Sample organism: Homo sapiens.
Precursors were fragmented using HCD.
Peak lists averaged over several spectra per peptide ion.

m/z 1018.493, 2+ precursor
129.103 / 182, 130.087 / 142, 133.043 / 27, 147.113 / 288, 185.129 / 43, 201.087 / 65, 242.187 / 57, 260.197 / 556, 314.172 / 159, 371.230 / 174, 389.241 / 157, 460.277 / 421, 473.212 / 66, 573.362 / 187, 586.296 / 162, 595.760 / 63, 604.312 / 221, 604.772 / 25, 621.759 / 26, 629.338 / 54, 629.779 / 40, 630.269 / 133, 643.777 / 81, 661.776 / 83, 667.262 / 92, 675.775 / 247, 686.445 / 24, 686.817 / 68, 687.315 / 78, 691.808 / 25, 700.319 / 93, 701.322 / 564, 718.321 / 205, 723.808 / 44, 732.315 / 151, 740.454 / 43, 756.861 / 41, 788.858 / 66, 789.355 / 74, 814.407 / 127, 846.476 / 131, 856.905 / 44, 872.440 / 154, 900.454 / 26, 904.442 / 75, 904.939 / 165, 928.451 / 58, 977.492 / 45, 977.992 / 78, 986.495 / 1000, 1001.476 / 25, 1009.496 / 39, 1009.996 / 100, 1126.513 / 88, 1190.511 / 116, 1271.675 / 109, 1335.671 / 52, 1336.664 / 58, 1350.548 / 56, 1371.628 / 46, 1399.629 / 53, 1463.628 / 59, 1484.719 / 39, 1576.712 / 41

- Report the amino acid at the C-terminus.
  K, lysine.

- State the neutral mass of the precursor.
  2034.971 Da; that is (m/z − 1.00728) times 2.

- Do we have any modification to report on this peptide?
  Yes, it carries oxidation on M9 and carbamidomethylation on C11.

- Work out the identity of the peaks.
  y(1) +K = 147.113; y(2) +I = 260.197; y(3) +E = 389.241; y(4) +A = 460.277; y(5) +I = 573.362; y(6) +I = 686.445; y(7) +C(+57.02) = 846.476; y(11) = 1335.671; y(15)(2+) = 904.442; b(5) = 586.296; b(6) +D = 701.322; b(7) +L = 814.407; b(8) +N = 928.451; b(10) +M(+15.99)D = 1190.511; b(10)(2+) = 595.760; b(11) +C(+57.02) = 1350.548; b(11)(2+) = 675.775; b(12) +I = 1463.628; b(12)(2+) = 732.315; b(13) +I = 1576.712; b(13)(2+) = 788.858; y(1)-H2O = 129.103; y(1)-NH3 = 130.087; y(2)-H2O = 242.187; y(3)-H2O = 371.230; y(11)-CH4SO = 1271.675; y(15)-CH4SO(2+) = 872.440; b(10)-CH4SO = 1126.513; b(11)-NH3(2+) = 667.262; b(12)-CH4SO = 1399.629; b(12)-NH3(2+) = 723.808; a(8) = 900.454; p-CH4SO(2+) = 986.495; p-H2O(2+) = 1009.496; internal IA = 185.129; internal AE = 201.087; internal IAE = 314.172; internal DNSR = 473.212; imm C(cam) = 133.043; b(13)(2+) iso1 = 789.355; y(11) iso1 = 1336.664

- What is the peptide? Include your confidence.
  LDNSRDLNM(+15.99)DC(+57.02)IIAEIK, confident, 99%